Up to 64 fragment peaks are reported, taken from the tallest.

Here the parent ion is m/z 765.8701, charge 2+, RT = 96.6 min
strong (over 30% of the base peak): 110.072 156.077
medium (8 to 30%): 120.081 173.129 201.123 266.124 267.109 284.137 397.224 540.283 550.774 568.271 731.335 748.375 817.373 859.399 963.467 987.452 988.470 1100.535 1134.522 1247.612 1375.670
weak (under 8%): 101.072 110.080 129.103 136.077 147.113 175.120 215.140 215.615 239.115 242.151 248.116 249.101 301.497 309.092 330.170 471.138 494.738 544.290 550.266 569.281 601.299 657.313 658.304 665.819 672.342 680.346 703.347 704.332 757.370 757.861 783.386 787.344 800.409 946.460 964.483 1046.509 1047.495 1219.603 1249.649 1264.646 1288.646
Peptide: SLETHYQQFLQH
Estimated confidence: confident, 99%
Theoretical neutral mass: 1529.7263 Da | Error: -0.4 ppm | Cleavages seen: 10 of 11 | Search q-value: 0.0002 | From protein: Desmoplakin spectrin-like domain-containing protein (LOC107050955, A0A8V0Y0I0) | Location: 111-122 | Termini: one end was not made by the enzyme
Identified fragments: 156.077 y1, 110.072 imm H, 267.109 y2-NH3, 173.129 a2, 1134.522 b9, 1247.612 b10, 987.452 b8, 963.467 y7, 120.081 imm F, 201.123 b2, 1375.670 b11, 731.335 b6, 859.399 b7, 568.271 b5, 266.124 y2-H2O, 540.283 a5, 550.774 y8^2, 284.137 y2, 1100.535 y8, 397.224 y3, 601.299 y9^2, 800.409 y6, 757.370 p-NH3^2, 101.072 imm Q, 783.386 y6-NH3, 330.170 b3, 544.290 y4, 665.819 y10^2, 550.266 b5-H2O, 136.077 imm Y, 242.151 internal-LQ, 703.347 a6, 946.460 y7-NH3, 239.115 internal-TH, 672.342 y5

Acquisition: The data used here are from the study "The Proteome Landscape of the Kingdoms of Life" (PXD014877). Sample details: organism: Gallus gallus; fraction: high-pH fraction 7. Cleavage enzyme: trypsin. Acquisition: HCD on Q Exactive.